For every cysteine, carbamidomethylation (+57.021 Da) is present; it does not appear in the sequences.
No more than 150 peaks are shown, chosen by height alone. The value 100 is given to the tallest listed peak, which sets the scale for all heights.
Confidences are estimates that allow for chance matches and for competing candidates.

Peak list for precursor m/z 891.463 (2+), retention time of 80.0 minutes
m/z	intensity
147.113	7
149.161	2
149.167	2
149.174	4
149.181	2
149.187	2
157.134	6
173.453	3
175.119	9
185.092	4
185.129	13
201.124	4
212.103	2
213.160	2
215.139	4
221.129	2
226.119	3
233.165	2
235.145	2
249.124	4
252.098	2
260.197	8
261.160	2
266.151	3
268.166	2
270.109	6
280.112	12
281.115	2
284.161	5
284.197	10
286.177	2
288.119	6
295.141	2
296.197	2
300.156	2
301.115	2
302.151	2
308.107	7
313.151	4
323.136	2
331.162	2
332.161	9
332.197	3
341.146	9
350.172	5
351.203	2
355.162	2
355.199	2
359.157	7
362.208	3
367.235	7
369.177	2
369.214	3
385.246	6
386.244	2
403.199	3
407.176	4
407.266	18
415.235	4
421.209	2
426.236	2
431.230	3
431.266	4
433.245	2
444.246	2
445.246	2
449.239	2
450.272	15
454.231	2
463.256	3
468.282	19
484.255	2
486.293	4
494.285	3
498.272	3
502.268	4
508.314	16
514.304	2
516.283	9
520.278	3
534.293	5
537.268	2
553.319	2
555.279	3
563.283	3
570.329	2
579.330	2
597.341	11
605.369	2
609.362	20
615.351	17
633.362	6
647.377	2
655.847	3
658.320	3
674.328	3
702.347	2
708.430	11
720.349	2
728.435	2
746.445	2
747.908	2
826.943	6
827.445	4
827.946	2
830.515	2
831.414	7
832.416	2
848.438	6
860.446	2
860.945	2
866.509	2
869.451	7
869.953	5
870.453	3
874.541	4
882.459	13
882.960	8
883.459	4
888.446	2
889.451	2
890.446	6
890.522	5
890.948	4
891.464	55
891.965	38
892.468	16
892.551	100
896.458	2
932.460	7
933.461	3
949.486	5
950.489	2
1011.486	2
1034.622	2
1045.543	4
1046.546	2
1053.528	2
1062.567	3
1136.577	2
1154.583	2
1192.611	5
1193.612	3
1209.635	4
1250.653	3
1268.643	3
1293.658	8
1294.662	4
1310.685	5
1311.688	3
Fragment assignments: 175.119 (y1 +R), 494.285 (y3 +YR), 848.438 (y6 +PQE), 949.486 (y7 +T), 1062.567 (y8 +I), 1209.635 (y9 +F), 1310.685 (y10 +T), 655.847 (y10^2), 747.908 (y12^2 +AI), 826.943 (y14^2 +GT), 288.119 (b3 +EGT), 359.157 (b4 +A), 831.414 (y6-NH3), 932.460 (y7-NH3), 1045.543 (y8-NH3), 1192.611 (y9-NH3), 1293.658 (y10-NH3), 270.109 (b3-H2O), 341.146 (b4-H2O), 454.231 (b5-H2O), 555.279 (b6-H2O), 702.347 (b7-H2O), 331.162 (a4), 882.459 (parent-H2O^2), 891.464 (parent^2), 268.166 (int TAI-H2O), 286.177 (int TAI), 355.162 (int PQE), 362.208 (int ITF), 433.245 (int AITF), 463.256 (int TFIT), 674.328 (int PQEYR), 827.445 (y14^2 13C), 827.946 (y14^2 13C2), 832.416 (y6-NH3 13C), 882.960 (parent-H2O^2 13C), 883.459 (parent-H2O^2 13C2), 891.965 (parent^2 13C), 892.468 (parent^2 13C2), 933.461 (y7-NH3 13C), 950.489 (y7 13C), 1046.546 (y8-NH3 13C), 1193.612 (y9-NH3 13C), 1294.662 (y10-NH3 13C), 1311.688 (y10 13C)
What it could be:
- EGTAITFITPQEYRR | very strong, 99%
Modified residues: none
Share of listed intensity explained: 34%
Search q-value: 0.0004
Source protein: RNA helicase (HMPREF0397_1226, D5RDE1)
Position in protein: 343-357
Order not shown by the fragments: G2-T3, P10-E12, Y13-R14
Likely also present: EIGVIASVDEVDAIGHR/2 at m/z 890.46, with 300.156 (b3), 553.319 (y5), 896.458 (y8), 1011.486 (y9)

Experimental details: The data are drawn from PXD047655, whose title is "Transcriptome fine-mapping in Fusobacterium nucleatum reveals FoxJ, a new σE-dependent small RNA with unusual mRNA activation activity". Derived from Fusobacterium nucleatum subsp. nucleatum ATCC 23726. The sample: strain: ATCC 23726; material: cells; genome: NZ_CP028109.1. The protease used was trypsin. The instrument was Orbitrap Fusion, and the fragmentation method was HCD.